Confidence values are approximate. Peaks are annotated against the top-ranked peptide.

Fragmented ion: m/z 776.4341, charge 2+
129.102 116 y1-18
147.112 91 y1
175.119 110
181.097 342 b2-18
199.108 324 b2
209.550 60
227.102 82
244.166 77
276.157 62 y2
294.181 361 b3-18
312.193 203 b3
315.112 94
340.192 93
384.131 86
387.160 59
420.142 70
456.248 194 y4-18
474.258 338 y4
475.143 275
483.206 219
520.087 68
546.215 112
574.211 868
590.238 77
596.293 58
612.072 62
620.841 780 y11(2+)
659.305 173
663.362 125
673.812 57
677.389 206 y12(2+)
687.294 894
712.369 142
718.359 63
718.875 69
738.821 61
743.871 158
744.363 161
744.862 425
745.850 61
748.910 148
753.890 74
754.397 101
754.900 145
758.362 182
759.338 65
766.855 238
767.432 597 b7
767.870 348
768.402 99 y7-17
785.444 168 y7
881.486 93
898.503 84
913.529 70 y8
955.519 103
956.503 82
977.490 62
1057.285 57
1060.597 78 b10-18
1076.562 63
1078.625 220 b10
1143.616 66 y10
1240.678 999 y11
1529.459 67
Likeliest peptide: PTIPTEKPTIPTEK (prob. 0.99)
Modifications: none | Calculated monoisotopic mass: 1550.8556 Da | Mass error: -1.2 ppm | Backbone bonds with an ion: 8 of 13 | Residues whose order the peaks leave open: P1-T2, T5-E6, P8-I10, P11-T12

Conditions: Experimental condition: run type: standard. Fragmentation: HCD. These are synthetic peptides, not a digest.